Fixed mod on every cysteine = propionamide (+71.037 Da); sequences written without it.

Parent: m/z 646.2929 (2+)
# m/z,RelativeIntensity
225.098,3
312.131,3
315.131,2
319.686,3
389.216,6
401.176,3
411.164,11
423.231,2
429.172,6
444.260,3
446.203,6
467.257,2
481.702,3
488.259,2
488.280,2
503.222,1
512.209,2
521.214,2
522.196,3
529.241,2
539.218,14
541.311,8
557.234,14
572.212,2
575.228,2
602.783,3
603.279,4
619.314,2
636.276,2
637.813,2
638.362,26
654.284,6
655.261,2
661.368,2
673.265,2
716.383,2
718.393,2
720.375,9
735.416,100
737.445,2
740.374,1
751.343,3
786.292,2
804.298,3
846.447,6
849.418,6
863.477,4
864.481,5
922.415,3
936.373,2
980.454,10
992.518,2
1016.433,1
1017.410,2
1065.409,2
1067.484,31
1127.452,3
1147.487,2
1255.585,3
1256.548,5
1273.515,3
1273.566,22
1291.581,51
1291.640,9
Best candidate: SHSMETMVGGQK (99%)
Mods: none | Formula: C51H86N16O19S2 | Mass error: +1.2 ppm | Intensity explained: 33% | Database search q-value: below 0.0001 | Neutral mass: 1290.571 Da | Order not fixed by the main ion series: Q11-K12
Peak identities: 225.098 = b_2; 312.131 = b_3; 389.216 = y_4; 488.280 = y_5; 572.212 = b_5; 602.783 = y_11++; 603.279 = y_11++ M+1; 619.314 = y_6; 655.261 = b_6-H2O; 673.265 = b_6; 720.375 = y_7; 786.292 = b_7-H2O; 804.298 = b_7; 849.418 = y_8; 980.454 = y_9; 1017.410 = b_10; 1067.484 = y_10; 1127.452 = b_11-H2O; 1291.581 = precursor

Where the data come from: Sample organism: Homo sapiens. The protein sample was treated with trypsin for digestion. MS/MS acquired on timsTOF Pro.